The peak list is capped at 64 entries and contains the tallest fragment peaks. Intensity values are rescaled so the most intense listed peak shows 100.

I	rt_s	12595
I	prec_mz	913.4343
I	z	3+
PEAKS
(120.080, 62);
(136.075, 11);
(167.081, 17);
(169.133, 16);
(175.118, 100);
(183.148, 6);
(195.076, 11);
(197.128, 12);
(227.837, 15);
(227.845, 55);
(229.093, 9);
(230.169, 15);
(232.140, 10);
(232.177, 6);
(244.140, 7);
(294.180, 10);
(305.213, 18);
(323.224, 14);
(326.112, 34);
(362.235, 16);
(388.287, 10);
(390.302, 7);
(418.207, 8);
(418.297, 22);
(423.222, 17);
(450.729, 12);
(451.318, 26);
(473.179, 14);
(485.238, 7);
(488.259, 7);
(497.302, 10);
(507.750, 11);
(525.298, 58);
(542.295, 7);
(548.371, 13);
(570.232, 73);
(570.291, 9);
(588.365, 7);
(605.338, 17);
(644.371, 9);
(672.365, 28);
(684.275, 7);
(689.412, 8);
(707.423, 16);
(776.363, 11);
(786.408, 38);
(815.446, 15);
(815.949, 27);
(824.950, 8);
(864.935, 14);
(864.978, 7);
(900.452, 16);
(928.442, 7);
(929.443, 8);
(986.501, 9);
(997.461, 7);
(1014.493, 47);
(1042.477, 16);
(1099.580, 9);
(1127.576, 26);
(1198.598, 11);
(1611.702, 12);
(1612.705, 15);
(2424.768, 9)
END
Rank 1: (tmtpro)-GYFNNNIPPVEFTQENPFC(triox)R
Match confidence: good, 90%
Alternatives: none
Matched intensity: 60%
Backbone bonds with an ion: 12 of 19
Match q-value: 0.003
Order not fixed by the main ion series: P8-E15
Explained peaks:
m/z 120.080: imm. F
m/z 136.075: imm. Y
m/z 169.133: int(PV-CO)
m/z 175.118: y1
m/z 197.128: int(PV)
m/z 229.093: int(NN)
m/z 294.180: int(PPV)
m/z 305.213: intact tag
m/z 326.112: y2
m/z 362.235: b1
m/z 423.222: int(PPVE)
m/z 473.179: y3
m/z 497.302: a2
m/z 525.298: b2
m/z 570.232: y4
m/z 570.291: int(PPVEF)
m/z 644.371: a3
m/z 672.365: b3
m/z 684.275: y5
m/z 786.408: b4
m/z 900.452: b5
m/z 986.501: a6
m/z 997.461: b6-NH3
m/z 1014.493: b6
m/z 1099.580: a7
m/z 1127.576: b7
m/z 1611.702: y13
m/z 1612.705: y13 isotope

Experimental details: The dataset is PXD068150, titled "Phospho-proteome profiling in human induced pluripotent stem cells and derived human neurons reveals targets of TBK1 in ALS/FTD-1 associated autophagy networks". Material from Homo sapiens was analysed. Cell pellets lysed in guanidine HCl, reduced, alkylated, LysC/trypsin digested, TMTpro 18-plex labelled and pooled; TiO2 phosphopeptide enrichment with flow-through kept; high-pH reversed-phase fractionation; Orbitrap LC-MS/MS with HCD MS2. Sample details: method: TMTpro 18-plex, Orbitrap HCD MS2. Digestion enzyme: trypsin. The experiment used HCD for fragmentation.